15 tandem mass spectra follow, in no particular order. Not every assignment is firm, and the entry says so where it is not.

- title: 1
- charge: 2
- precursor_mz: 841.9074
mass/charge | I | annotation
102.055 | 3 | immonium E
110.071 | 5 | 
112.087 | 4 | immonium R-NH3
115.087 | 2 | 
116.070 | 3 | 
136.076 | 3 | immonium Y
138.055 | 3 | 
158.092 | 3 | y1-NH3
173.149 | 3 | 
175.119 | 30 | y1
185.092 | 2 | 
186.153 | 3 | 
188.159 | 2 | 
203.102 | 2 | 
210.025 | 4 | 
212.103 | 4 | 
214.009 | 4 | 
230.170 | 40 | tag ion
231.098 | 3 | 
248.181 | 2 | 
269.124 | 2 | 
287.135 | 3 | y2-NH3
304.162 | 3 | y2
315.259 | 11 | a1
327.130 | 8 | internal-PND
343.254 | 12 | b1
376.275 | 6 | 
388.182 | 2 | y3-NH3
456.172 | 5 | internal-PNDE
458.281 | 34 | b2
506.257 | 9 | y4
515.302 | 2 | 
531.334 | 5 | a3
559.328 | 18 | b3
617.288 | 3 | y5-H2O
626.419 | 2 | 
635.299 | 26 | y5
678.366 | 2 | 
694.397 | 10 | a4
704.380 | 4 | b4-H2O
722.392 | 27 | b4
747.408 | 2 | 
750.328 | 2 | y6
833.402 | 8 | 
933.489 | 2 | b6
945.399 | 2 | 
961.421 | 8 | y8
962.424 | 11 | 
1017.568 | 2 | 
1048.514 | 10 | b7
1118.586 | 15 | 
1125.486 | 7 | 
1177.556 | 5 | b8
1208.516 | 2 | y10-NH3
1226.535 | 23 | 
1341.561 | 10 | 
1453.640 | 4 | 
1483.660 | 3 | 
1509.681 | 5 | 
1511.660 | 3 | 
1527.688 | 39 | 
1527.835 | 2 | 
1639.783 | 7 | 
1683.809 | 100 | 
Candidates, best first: {"[TMT6plex]-LDTYPNDETTER": 0.99}

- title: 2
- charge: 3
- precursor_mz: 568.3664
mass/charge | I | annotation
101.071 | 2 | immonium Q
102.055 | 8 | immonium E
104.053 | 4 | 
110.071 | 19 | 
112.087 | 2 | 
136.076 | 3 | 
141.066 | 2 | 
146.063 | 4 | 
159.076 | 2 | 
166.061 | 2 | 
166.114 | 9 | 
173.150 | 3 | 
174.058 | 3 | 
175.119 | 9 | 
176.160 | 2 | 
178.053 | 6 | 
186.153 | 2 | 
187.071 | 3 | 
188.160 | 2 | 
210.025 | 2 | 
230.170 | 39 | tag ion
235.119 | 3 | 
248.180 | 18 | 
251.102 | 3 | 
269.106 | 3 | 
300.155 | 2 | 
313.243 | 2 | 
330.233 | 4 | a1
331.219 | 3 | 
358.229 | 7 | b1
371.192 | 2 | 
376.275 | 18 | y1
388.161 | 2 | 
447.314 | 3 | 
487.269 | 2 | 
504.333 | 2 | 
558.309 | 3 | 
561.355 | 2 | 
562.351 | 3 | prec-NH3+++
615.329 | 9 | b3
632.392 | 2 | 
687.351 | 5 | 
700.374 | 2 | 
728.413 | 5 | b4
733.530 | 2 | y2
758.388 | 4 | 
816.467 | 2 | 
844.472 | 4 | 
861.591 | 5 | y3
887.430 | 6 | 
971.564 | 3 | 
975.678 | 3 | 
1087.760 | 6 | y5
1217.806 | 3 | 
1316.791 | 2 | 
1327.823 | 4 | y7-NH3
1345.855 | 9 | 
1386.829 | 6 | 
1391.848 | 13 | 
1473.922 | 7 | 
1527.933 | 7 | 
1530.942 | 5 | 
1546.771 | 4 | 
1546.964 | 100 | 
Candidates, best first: {"[TMT6plex]-QQELIQK[TMT6plex]K[TMT6plex] selected as M+1": 0.90}

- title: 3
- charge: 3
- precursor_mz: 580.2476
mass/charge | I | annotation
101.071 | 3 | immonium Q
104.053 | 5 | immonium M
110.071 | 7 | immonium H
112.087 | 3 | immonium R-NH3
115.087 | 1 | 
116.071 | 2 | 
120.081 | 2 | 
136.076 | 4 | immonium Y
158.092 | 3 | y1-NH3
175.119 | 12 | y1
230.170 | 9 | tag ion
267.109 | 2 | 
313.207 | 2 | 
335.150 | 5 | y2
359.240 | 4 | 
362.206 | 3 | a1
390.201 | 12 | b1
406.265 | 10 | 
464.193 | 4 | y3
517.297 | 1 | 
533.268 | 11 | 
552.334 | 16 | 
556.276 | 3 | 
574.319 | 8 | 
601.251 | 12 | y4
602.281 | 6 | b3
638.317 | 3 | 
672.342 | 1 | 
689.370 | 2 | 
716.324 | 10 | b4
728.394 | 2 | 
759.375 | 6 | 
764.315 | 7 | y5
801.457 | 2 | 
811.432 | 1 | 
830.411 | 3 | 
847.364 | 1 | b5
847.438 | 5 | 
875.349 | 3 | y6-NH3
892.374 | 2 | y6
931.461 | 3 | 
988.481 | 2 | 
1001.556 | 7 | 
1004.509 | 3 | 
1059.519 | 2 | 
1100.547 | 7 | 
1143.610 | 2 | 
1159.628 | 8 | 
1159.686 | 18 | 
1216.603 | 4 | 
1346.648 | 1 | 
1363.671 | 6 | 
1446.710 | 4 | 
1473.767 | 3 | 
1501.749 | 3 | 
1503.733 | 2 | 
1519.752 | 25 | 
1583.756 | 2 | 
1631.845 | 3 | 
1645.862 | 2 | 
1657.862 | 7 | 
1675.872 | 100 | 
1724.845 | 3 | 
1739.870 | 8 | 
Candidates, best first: {"[TMT6plex]-C[Carbamidomethyl]PN[Deamidated]NMQYHEC[Carbamidomethyl]R": 0.95}

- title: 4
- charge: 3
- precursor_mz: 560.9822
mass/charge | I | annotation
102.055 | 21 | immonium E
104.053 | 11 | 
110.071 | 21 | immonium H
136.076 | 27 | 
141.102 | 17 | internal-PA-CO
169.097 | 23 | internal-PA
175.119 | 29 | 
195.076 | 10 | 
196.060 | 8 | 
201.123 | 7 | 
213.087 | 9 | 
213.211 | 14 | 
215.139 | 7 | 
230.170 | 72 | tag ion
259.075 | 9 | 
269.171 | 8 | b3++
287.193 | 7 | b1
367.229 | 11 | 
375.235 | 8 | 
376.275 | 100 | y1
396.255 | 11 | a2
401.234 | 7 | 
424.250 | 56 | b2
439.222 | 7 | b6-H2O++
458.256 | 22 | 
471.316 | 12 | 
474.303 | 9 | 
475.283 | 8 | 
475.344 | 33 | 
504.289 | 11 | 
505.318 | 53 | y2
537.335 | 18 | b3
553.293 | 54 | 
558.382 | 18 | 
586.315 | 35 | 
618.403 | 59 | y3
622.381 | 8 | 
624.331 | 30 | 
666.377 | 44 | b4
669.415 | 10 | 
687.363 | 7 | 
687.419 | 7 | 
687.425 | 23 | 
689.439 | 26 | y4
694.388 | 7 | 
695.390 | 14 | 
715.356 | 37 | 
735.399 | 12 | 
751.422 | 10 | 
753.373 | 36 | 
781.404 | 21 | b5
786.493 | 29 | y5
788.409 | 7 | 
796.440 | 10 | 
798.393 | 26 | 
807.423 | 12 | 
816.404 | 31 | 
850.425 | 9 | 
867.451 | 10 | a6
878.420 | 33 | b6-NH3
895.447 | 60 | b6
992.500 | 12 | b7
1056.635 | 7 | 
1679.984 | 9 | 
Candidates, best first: {"[TMT6plex]-GHLEN[Deamidated]NPALEK[TMT6plex]": 0.95}

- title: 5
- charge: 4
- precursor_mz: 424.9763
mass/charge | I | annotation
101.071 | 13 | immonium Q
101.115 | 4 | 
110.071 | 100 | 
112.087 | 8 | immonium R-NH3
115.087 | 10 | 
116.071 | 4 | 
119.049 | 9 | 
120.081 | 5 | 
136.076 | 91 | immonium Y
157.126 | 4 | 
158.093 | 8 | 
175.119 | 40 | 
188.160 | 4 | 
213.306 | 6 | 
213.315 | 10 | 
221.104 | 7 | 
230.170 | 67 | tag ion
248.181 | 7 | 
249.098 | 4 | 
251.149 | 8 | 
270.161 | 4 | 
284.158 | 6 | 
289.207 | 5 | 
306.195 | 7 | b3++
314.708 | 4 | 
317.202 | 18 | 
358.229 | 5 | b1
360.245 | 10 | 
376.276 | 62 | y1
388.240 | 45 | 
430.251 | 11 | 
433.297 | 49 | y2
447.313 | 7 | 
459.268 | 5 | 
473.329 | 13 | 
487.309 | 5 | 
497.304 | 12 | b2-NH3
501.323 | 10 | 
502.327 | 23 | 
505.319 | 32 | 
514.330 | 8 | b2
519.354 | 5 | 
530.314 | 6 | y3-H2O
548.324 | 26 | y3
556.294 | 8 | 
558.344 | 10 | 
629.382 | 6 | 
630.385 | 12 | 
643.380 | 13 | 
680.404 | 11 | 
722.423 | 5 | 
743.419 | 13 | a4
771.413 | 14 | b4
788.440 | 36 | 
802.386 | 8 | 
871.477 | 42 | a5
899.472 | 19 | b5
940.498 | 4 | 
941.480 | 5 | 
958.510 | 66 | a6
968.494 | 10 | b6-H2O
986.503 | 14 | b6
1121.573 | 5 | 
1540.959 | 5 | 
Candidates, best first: {"[TMT6plex]-QRPC[Carbamidomethyl]QSYN[Deamidated]GK[TMT6plex]": 0.90}

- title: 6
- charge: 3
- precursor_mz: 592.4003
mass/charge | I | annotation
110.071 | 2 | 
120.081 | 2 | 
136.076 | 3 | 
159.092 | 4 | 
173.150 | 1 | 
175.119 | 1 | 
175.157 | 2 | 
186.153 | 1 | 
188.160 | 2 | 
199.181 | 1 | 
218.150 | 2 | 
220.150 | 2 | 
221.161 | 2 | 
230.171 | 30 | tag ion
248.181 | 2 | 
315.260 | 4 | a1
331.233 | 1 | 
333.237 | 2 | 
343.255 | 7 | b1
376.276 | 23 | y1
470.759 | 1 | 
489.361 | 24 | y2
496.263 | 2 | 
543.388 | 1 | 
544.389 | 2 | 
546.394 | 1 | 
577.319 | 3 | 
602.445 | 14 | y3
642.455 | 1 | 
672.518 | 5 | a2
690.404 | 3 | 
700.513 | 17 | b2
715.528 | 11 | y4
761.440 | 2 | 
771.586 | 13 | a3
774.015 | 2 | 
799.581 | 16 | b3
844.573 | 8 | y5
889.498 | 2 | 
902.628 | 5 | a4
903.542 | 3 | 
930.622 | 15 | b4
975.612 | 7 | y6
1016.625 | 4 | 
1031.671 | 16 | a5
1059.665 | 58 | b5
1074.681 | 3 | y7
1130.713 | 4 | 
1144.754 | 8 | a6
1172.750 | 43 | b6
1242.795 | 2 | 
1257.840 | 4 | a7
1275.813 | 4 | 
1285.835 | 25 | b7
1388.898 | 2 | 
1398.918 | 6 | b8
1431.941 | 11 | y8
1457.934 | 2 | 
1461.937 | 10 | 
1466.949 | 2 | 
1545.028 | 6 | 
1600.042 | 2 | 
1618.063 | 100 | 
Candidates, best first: {"[TMT6plex]-IK[TMT6plex]VMELLLK[TMT6plex] selected as M+1": 0.99}

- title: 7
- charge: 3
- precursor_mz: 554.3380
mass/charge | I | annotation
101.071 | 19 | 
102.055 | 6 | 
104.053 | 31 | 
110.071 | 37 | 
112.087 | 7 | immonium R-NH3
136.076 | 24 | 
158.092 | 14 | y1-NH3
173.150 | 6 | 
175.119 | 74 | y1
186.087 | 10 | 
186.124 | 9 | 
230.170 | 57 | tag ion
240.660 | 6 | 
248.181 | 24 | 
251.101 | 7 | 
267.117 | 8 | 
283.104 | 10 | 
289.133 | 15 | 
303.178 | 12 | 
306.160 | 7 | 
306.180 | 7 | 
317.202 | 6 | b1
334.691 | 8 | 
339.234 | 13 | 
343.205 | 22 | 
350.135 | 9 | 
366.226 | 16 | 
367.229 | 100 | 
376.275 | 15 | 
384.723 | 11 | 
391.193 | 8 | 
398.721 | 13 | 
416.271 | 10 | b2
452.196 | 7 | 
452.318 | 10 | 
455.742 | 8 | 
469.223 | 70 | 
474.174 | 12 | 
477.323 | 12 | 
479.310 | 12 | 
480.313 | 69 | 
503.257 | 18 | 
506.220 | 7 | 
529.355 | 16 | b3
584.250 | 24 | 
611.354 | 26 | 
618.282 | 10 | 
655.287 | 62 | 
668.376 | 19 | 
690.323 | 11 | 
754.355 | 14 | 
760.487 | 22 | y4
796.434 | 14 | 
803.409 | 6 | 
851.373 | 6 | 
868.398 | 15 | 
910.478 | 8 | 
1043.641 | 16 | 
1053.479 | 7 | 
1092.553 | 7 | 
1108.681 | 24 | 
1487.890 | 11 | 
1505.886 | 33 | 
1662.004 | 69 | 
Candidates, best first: {"[TMT6plex]-SVLISGDIK[TMT6plex]DR": 0.65, "anything else": 0.35}

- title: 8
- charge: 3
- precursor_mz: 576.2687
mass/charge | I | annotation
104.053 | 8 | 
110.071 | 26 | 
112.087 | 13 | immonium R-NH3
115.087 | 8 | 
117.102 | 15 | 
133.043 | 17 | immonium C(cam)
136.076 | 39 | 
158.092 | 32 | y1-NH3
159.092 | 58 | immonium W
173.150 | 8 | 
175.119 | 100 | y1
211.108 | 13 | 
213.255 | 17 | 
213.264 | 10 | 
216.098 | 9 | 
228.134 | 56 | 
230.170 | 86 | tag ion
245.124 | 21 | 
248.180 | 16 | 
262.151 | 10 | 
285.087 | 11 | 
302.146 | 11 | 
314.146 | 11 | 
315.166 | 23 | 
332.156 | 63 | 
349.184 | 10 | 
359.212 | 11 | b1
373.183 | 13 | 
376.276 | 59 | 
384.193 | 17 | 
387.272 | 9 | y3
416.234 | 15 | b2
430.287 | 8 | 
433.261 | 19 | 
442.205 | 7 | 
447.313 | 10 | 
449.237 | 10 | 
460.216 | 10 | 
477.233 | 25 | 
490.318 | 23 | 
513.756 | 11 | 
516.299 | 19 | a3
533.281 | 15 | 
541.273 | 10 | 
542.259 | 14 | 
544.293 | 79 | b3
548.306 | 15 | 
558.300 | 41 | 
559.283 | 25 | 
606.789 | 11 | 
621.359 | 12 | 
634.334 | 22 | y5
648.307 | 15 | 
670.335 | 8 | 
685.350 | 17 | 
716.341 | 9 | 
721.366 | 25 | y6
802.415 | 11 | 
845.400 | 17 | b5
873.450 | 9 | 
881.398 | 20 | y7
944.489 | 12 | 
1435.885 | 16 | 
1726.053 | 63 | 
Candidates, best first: {"[TMT6plex]-EGQWDC[Carbamidomethyl]SSC[Carbamidomethyl]LVR selected as M+1": 0.99}

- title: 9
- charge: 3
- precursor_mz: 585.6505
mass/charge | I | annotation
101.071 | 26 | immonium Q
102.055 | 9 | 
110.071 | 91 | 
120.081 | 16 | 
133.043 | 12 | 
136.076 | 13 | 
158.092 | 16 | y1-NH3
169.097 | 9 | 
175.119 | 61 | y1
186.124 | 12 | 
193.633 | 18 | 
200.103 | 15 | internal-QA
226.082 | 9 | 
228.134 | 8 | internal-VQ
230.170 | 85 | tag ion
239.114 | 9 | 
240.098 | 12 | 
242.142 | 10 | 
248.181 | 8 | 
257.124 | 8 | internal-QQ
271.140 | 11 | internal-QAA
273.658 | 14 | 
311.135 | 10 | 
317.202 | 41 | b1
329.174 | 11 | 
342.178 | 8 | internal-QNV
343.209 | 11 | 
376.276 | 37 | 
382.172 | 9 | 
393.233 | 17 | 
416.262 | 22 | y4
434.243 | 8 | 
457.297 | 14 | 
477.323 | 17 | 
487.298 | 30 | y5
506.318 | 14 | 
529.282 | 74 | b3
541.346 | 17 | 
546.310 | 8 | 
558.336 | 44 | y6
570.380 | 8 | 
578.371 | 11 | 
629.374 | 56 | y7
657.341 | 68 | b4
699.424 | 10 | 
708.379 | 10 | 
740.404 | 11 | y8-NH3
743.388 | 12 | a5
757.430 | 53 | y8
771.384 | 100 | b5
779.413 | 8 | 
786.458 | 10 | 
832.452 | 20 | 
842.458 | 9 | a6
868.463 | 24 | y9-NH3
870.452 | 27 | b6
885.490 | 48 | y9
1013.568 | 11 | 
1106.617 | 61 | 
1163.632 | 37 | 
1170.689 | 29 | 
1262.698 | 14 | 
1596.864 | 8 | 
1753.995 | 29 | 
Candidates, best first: {"[TMT6plex]-SPN[Deamidated]QNVQQAAAGALR": 0.95}

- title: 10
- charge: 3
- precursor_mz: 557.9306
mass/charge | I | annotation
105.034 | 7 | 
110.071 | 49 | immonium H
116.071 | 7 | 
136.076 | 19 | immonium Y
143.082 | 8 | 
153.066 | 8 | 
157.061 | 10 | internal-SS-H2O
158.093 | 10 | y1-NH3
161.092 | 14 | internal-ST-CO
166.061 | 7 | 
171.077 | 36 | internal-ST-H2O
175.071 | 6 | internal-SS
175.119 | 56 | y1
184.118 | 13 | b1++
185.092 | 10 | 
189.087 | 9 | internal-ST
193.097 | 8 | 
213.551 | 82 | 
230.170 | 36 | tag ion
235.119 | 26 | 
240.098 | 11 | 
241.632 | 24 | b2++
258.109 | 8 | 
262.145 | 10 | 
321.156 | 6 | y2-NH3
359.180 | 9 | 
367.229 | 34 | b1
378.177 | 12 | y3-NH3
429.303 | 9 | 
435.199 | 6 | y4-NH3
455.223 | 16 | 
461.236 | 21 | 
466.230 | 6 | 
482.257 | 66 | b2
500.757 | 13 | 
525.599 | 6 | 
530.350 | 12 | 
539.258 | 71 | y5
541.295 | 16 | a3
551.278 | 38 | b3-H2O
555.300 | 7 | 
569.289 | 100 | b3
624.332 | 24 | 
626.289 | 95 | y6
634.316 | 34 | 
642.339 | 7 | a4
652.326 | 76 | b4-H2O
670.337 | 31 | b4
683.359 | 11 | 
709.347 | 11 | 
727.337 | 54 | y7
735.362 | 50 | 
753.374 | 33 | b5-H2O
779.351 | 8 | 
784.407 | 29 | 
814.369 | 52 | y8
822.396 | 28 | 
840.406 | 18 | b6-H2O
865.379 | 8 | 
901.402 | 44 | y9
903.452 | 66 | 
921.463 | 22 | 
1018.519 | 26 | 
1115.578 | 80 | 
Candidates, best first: {"[TMT6plex]-HN[Deamidated]STTSSTSSGGYR": 0.99}

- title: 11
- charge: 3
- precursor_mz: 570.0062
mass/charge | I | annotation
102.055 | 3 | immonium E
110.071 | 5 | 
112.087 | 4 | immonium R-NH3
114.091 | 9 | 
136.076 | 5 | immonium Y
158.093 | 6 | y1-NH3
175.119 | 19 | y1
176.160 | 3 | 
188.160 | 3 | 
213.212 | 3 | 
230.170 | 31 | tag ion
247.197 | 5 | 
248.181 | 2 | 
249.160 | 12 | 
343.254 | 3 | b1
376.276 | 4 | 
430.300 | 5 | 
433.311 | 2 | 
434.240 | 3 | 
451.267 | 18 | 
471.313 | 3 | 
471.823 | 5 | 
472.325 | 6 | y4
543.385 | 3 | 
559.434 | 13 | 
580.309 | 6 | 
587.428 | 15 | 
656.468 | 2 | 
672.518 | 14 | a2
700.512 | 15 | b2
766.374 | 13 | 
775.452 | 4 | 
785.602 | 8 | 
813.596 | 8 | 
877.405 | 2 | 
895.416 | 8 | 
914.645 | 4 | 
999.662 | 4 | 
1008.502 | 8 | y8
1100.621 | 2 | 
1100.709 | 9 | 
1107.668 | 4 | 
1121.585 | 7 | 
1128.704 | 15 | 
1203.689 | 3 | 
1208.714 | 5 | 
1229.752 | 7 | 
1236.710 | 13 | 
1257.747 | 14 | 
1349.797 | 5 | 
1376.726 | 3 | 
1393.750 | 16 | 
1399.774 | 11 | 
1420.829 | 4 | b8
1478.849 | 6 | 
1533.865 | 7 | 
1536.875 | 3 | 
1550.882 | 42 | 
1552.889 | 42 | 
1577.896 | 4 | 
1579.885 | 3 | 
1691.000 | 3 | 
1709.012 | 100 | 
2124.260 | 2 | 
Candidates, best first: {"[TMT6plex]-LK[TMT6plex]YEN[Deamidated]ELALR": 0.70, "anything else": 0.30}

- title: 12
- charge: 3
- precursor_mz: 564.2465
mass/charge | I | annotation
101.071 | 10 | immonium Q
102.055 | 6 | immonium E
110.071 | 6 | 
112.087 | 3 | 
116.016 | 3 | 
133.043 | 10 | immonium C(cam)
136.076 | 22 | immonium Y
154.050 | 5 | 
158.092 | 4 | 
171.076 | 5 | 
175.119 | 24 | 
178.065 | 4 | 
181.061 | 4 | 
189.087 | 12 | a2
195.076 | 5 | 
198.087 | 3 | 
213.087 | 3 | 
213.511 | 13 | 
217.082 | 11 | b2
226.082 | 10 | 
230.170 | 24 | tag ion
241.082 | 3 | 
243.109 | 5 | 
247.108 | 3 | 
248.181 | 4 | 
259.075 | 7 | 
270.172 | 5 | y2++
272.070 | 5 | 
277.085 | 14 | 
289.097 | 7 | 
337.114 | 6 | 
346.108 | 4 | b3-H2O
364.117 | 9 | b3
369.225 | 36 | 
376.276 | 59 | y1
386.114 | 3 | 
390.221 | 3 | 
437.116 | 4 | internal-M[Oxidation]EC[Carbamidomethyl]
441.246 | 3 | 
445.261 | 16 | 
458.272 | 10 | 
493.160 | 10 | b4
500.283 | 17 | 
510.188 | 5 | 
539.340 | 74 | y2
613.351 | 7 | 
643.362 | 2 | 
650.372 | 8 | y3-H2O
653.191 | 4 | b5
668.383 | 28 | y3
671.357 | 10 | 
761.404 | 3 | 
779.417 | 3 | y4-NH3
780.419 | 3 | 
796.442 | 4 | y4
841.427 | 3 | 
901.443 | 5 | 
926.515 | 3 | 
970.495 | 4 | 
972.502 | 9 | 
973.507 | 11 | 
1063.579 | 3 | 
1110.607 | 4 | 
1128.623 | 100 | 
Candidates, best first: {"SEM[Oxidation]EC[Carbamidomethyl]QNQEYK[TMT6plex]": 0.99}

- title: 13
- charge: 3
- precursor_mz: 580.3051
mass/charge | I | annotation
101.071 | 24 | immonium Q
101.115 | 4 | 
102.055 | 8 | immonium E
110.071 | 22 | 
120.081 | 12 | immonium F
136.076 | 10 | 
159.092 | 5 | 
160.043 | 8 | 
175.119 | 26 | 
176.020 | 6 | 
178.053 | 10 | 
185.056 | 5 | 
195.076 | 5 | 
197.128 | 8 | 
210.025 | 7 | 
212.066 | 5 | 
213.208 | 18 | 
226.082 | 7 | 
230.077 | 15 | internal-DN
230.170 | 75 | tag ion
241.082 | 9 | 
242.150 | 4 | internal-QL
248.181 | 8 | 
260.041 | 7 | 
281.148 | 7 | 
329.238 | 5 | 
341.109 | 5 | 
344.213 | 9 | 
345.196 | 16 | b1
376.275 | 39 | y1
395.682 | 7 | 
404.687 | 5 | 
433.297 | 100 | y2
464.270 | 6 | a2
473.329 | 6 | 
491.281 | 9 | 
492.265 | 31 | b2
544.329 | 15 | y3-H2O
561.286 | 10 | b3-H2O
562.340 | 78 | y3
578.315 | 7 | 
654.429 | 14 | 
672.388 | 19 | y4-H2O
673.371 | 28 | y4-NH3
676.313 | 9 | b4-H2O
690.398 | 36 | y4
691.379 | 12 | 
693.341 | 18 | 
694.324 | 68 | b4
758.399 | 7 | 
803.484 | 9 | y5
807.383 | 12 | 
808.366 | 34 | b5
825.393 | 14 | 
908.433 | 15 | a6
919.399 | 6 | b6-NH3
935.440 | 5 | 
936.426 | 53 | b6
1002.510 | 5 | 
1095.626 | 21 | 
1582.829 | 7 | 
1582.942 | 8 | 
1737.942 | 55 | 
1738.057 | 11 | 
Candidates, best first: {"[TMT6plex]-N[Deamidated]FSDNQLQEGK[TMT6plex]": 0.80, "[TMT6plex]-NFSDN[Deamidated]QLQEGK[TMT6plex]": 0.15}

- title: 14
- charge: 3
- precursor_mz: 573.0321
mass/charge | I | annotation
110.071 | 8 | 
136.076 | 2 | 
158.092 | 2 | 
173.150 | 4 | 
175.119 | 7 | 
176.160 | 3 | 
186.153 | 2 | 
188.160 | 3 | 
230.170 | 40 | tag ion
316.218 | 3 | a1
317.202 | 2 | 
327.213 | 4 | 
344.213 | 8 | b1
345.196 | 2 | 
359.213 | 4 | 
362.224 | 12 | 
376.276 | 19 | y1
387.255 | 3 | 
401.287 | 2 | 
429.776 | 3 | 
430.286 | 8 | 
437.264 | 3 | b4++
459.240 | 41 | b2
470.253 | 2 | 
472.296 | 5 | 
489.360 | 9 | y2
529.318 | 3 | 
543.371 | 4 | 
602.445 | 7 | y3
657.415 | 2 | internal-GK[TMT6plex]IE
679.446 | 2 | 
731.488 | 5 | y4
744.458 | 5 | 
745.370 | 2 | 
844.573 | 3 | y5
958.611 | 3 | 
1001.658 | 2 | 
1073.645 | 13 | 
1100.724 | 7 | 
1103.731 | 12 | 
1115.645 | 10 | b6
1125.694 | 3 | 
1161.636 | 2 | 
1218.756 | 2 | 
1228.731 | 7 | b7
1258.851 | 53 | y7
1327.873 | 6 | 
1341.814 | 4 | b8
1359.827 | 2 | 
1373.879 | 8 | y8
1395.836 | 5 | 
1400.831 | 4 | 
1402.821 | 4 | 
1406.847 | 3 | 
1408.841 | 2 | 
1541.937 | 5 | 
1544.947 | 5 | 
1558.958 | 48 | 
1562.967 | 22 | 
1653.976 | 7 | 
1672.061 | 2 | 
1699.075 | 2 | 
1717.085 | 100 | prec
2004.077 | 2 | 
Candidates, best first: {"[TMT6plex]-NN[Deamidated]GK[TMT6plex]IELIK[TMT6plex]": 0.98}

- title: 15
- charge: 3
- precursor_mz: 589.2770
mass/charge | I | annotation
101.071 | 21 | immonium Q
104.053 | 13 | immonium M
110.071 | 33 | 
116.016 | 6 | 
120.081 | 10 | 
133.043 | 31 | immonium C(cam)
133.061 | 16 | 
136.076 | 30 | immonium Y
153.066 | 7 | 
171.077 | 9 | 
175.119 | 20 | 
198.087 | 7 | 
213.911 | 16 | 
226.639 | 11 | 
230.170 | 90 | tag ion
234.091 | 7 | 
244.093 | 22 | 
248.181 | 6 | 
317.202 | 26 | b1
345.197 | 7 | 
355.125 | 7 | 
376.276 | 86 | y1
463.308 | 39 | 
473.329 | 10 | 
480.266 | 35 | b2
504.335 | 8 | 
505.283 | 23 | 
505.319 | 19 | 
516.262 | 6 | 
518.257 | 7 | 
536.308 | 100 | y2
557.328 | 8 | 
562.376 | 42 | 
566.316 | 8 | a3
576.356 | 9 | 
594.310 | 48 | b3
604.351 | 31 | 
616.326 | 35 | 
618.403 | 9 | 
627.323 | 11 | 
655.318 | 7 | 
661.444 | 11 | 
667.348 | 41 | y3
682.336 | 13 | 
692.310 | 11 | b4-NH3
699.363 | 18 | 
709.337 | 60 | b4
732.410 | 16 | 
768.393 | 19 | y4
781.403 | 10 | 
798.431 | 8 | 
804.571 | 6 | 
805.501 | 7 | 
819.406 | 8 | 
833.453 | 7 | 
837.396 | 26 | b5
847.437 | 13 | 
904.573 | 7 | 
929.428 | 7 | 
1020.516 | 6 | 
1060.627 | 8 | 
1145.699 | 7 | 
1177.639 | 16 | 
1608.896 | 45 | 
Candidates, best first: {"[TMT6plex]-SYNN[Deamidated]QC[Carbamidomethyl]TMC[Carbamidomethyl]K[TMT6plex] selected as M+1": 0.90}

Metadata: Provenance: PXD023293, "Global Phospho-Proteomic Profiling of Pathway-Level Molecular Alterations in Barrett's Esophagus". Material from Homo sapiens was analysed. The digest was prepared with trypsin. The peptides were measured on Q Exactive HF-X. Processing: isotope clusters collapsed and converted to charge 1; other peaks left as measured.